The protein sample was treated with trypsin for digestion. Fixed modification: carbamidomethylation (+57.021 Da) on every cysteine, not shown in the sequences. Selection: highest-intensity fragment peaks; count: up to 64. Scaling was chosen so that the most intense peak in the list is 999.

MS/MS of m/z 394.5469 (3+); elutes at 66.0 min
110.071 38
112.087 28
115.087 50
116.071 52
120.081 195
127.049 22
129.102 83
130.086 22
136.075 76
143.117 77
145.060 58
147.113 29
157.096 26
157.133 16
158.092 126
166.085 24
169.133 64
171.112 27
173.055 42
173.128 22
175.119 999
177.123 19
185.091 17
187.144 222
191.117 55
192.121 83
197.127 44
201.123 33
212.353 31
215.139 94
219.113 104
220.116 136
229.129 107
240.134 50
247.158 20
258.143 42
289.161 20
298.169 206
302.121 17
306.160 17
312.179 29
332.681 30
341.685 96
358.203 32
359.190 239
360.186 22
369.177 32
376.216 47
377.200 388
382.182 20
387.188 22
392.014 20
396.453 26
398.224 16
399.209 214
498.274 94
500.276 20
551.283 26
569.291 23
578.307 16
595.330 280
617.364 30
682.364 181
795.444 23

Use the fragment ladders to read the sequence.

Given a precursor m/z of 394.5469 and a charge of 3+, the neutral mass equals 1180.619 Da.

Starting from water plus a proton (19.018), the y series reads from the C-terminus:
y1 175.119: +156.101 = R
y2 312.179: +137.060 = H
y3 399.209: +87.030 = S
y4 498.274: +99.065 = V
y5 595.330: +97.056 = P
y6 682.364: +87.034 = S
y7 795.444: +113.080 = L/I
What remains between the final y ion and the whole peptide (MH+)? 386.18 = residues not identified by this step

Here is the b series, read from the N-terminus and starting from a proton (1.007):
b2 173.055: +172.048 = perhaps D + G (order unknown)
b4 387.188: +214.133 = perhaps L/I + T (order unknown)
b5 500.276: +113.088 = L/I

What the steps support is [172.048 Da][214.133 Da]LSPVSHR; they leave the rest open. L stands for leucine or isoleucine, which have the same mass.

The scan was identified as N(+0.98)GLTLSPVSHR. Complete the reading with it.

172.048: N(+0.98)G, 172.048 by calculation
214.133: LT, 214.132 by calculation
Its calculated mass is 1180.620 Da, and the precursor gives 1180.619.

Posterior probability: 98%
Fragment ions: 175.119 [y1 +R], 312.179 [y2 +H], 399.209 [y3 +S], 498.274 [y4 +V], 595.330 [y5 +P], 298.169 [y5^2], 682.364 [y6 +S], 341.685 [y6^2], 795.444 [y7 +L], 398.224 [y7^2], 173.055 [b2 +N(+0.98)G], 387.188 [b4 +LT], 500.276 [b5 +L], 158.092 [y1-17], 382.182 [y3-17], 578.307 [y5-17], 289.161 [y5-18^2], 332.681 [y6-18^2], 369.177 [b4-18], 569.291 [b6-18], 145.060 [a2], 258.143 [a3], 359.190 [a4], 143.117 [int(GL-28)], 157.096 [int(SP-28)], 169.133 [int(PV-28)], 171.112 [int(GL)], 173.128 [int(LS-28)], 185.091 [int(SP)], 187.144 [int(LT-28)], 197.127 [int(PV)], 201.123 [int(LS)], 215.139 [int(LT)], 110.071 [immonium H], 112.087 [immonium R-17]